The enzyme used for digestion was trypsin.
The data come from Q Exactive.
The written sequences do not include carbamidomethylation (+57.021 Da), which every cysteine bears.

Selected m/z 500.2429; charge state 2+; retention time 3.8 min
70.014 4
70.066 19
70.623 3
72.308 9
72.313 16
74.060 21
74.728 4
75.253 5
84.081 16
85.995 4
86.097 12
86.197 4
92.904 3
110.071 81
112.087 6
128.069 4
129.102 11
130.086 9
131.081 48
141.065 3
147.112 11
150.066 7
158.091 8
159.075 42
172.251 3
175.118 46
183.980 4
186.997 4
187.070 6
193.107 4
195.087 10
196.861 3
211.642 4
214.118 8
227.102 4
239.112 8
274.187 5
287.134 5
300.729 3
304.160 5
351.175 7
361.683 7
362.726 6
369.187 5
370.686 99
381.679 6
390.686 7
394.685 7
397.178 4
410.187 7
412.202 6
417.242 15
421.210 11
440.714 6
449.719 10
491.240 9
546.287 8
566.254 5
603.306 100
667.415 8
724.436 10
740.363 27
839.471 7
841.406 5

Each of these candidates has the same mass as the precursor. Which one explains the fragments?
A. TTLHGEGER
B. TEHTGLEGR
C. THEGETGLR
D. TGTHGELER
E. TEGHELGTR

Best fit: D

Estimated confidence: 99%
Peaks accounted for:
74.060 → a1
86.097 → Imm-L/I
110.071 → Imm-H
112.087 → Imm-R-17
131.081 → a2
141.065 → b2-18
158.091 → y1-17
159.075 → b2
175.118 → y1
187.070 → GE internal
195.087 → HG internal
239.112 → TH internal
287.134 → y2-17
304.160 → y2
361.683 → y6-18^2
369.187 → a4
370.686 → y6^2
397.178 → b4
412.202 → y7-18^2
417.242 → y3
421.210 → y7^2
440.714 → y8-18^2
449.719 → y8^2
491.240 → p-18^2
546.287 → y4
603.306 → y5
740.363 → y6
841.406 → y7